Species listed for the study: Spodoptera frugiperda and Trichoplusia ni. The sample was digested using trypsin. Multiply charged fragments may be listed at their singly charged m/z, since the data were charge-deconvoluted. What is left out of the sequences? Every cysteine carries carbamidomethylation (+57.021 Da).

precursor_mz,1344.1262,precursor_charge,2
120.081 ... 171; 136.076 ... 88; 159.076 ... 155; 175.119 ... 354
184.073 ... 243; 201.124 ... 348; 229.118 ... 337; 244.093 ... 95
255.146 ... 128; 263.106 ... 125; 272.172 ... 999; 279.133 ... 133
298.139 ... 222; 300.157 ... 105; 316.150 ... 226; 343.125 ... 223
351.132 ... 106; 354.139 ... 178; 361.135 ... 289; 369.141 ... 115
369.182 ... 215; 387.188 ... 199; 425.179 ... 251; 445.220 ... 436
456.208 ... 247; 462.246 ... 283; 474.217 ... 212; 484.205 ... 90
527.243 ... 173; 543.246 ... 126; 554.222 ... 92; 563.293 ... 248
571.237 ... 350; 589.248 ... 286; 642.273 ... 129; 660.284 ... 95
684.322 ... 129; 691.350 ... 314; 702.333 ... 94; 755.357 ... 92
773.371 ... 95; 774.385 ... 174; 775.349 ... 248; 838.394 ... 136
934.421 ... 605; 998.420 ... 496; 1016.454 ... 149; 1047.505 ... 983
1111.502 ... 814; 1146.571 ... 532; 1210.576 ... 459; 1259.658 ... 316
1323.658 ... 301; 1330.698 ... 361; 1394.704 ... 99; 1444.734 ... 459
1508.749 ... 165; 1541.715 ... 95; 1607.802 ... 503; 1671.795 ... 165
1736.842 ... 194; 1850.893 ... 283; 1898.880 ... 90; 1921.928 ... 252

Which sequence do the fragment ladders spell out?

The 2+ precursor at m/z 1344.1262 corresponds to a neutral mass of 2686.238 Da.

y ions: C-terminus first, starting mass water plus a proton (19.018):
y1 175.119: +156.101 = R
y2 272.172: +97.053 = P
y3 462.246: +190.074 = W(+3.99)
y4 563.293: +101.047 = T
y 691.350: +128.057 = a gap (could be Q, or A + G, in either order)
y 838.394: +147.044 = M(+15.99)
y 998.420: +160.026 = C(+57.02)
y 1111.502: +113.082 = L/I
y 1210.576: +99.074 = V
y 1323.658: +113.082 = L/I
y 1394.704: +71.046 = A
y 1508.749: +114.045 = N
y 1671.795: +163.046 = Y
MH+ - last y ion: 1015.45 = unidentified residues

From the N-terminus, the b series, with one proton (1.007) as its origin:
b2 229.118: +228.111 = a gap (could be D + L/I, or E + V, or M + P, in either order)
b3 316.150: +87.032 = S
b4 387.188: +71.038 = A
b5 474.217: +87.029 = S
b6 589.248: +115.031 = D
b7 702.333: +113.085 = L/I
b8 773.371: +71.038 = A
b10 1016.454: +243.083 = a gap (could be D + Q, or E + N, or G + W, in either order)

Result: [gap 228.111]SASDLA[gap 243.083]YNALVLCM[+15.9949][gap 128.057]TW[+3.9949]PR, incomplete where a mass is shown. Read L as L or I.

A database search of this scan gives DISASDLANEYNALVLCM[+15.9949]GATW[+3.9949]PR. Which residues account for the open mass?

Gap 228.111 -> DI (228.111)
Gap 243.083 -> NE (243.086)
Gap 128.057 -> GA (128.059)
The peptide's calculated mass is 2686.237 Da.

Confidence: good, 90%
Fragment matches: immonium Y 136.076 | int. SA 159.076 | y1 175.119 | a2 201.124 | b2 229.118 | int. NE 244.093 | y2-NH3 255.146 | y2 272.172 | b3-H2O 298.139 | int. DLA 300.157 | b3 316.150 | int. SASD 361.135 | b4 387.188 | y3-NH3 445.220 | b5-H2O 456.208 | y3 462.246 | b5 474.217 | y4 563.293 | b6-H2O 571.237 | b6 589.248 | b7-H2O 684.322 | y6 691.350 | b7 702.333 | b8-H2O 755.357 | b8 773.371 | y7-CH4SO 774.385 | y7 838.394 | y8-CH4SO 934.421 | y8 998.420 | b10 1016.454 | y9-CH4SO 1047.505 | y9 1111.502 | y10-CH4SO 1146.571 | y10 1210.576 | y11-CH4SO 1259.658 | y11 1323.658 | y12-CH4SO 1330.698 | y12 1394.704 | y13-CH4SO 1444.734 | y13 1508.749 | y14-CH4SO 1607.802 | y14 1671.795 | y15-CH4SO 1736.842 | y16-CH4SO 1850.893 | y17-CH4SO 1921.928